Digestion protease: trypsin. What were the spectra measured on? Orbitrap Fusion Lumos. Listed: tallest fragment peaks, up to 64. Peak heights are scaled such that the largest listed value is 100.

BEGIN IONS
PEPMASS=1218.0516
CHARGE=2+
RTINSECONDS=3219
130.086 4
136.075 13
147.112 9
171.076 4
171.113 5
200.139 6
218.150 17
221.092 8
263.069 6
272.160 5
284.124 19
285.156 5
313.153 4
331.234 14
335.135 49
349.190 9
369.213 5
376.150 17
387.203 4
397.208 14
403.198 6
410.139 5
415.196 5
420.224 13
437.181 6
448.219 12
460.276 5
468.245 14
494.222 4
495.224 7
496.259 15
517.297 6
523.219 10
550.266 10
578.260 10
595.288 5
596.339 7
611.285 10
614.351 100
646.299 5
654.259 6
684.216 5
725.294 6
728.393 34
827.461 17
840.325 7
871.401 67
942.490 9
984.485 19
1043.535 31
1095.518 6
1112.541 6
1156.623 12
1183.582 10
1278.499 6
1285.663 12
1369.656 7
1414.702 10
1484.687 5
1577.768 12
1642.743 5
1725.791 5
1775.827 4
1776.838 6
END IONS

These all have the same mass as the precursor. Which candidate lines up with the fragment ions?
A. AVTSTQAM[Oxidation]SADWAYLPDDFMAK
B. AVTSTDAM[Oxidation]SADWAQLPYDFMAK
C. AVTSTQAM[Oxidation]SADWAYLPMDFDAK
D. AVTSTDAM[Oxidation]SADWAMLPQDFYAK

Choice B, AVTSTDAM[Oxidation]SADWAQLPYDFMAK.

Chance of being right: 0.99
What each peak is: y1-NH3+ (130.086), immonium Y (136.075), y1+ (147.112), b2+ (171.113), y2-H2O+ (200.139), y2+ (218.150), b3+ (272.160), y3+ (349.190), internal-PYD (376.150), y4+ (496.259), internal-PYDF (523.219), y5+ (611.285), b7+ (646.299), internal-PYDFM (654.259), internal-PYDFMA (725.294), y7+ (871.401), y8+ (984.485), y9-NH3+ (1095.518), y9+ (1112.541), y10+ (1183.582), y11+ (1369.656), y12+ (1484.687), y14+ (1642.743), y15-CH4SO+ (1725.791)
Probably co-isolated: YGNLFDM[Oxidation]YEEITDVNPGELAK/2 at m/z 1217.56, with b2+ (221.092), y3+ (331.234), b3+ (335.135), b4+ (448.219), y4+ (460.276), y5+ (517.297), b5+ (595.288), y6+ (614.351), y7+ (728.393), y8+ (827.461), y9+ (942.490), y10+ (1043.535), y11+ (1156.623), b10+ (1278.499), y12+ (1285.663), y13+ (1414.702), y14+ (1577.768)